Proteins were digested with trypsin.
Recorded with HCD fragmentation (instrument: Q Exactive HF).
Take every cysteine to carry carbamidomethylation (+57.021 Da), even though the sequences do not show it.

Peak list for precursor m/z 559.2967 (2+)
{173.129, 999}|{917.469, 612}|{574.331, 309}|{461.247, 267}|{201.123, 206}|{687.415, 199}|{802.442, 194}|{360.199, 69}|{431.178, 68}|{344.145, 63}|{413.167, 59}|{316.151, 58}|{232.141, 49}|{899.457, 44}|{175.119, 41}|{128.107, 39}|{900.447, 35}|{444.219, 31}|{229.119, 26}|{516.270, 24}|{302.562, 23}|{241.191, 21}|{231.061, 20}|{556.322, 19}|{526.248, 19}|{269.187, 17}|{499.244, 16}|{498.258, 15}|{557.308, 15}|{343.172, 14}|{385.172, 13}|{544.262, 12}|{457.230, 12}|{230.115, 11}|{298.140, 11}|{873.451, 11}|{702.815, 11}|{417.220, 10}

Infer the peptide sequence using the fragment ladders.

From precursor m/z 559.2967 and charge 2+, the neutral mass comes to 1116.579 Da.

Starting from water plus a proton (19.018), the y series reads from the C-terminus:
y1 175.119: +156.101 = R
y2 232.141: +57.022 = G
y3 360.199: +128.058 = Q
y4 461.247: +101.048 = T
y5 574.331: +113.084 = L/I
y6 687.415: +113.084 = L/I
y7 802.442: +115.027 = D
y8 917.469: +115.027 = D
Final y -> MH+: 200.12 = a gap consistent with L/I + S, or T + V

Series: b; read from: N-terminus; start: a proton (1.007):
b2 201.123: +200.116 = a gap consistent with L/I + S, or T + V
b3 316.151: +115.028 = D
b4 431.178: +115.027 = D
b5 544.262: +113.084 = L/I

The steps fix (200.116 Da)DDLLTQGR, where a mass stands for residues that they leave open. Read L as L or I.

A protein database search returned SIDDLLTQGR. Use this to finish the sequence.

SI weighs 200.116, for the gap of 200.116.
Total: 1116.578 Da calculated, 1116.579 Da from the precursor.

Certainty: 99%
Labelled peaks:
175.119 y1
232.141 y2
360.199 y3
461.247 y4
574.331 y5
687.415 y6
802.442 y7
917.469 y8
201.123 b2
316.151 b3
431.178 b4
544.262 b5
343.172 y3-17
444.219 y4-17
556.322 y5-18
557.308 y5-17
899.457 y8-18
900.447 y8-17
298.140 b3-18
413.167 b4-18
526.248 b5-18
173.129 a2
516.270 a5
229.119 internal-ID
230.115 internal-TQ
231.061 internal-DD
344.145 internal-IDD
457.230 internal-IDDL